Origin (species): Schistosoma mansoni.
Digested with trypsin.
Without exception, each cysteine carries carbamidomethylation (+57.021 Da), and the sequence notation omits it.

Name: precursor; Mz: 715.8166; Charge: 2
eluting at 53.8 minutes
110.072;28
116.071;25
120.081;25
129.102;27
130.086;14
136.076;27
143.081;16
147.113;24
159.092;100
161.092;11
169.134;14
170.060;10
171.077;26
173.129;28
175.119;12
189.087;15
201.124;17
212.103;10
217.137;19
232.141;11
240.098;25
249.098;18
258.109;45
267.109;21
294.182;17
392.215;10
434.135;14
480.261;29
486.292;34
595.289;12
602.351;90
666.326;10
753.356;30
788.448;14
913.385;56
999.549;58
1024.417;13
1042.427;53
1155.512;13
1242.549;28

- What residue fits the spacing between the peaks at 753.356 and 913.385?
  For a gap of 160.029, the match is cysteine (C) with carbamidomethylation, with residue mass 160.031.

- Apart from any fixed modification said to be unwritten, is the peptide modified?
  No, there is none to report.

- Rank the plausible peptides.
  STSLECSADWFK 0.99

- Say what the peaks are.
    147.113 y1 +K
  294.182 y2 +F
  480.261 y3 +W
  595.289 y4 +D
  666.326 y5 +A
  753.356 y6 +S
  913.385 y7 +C
  1042.427 y8 +E
  1155.512 y9 +L
  1242.549 y10 +S
  189.087 b2 +ST
  129.102 y1-H2O
  130.086 y1-NH3
  1024.417 y8-H2O
  171.077 b2-H2O
  258.109 b3-H2O
  161.092 a2
  173.129 int SL-CO
  201.124 int SL
  434.135 int CSAD
  120.081 immonium F
  159.092 immonium W

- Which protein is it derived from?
  Family C2 unassigned peptidase (C02 family) (A0A3Q0KBN6), residues 18 to 29.

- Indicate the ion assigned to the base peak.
  Ion: immonium W. m/z: 159.092. Corresponds to the immonium ion of tryptophan.

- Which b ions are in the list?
  b2.

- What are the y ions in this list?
  y1, y2, y3, y4, y5, y6, y7, y8, y9 and y10.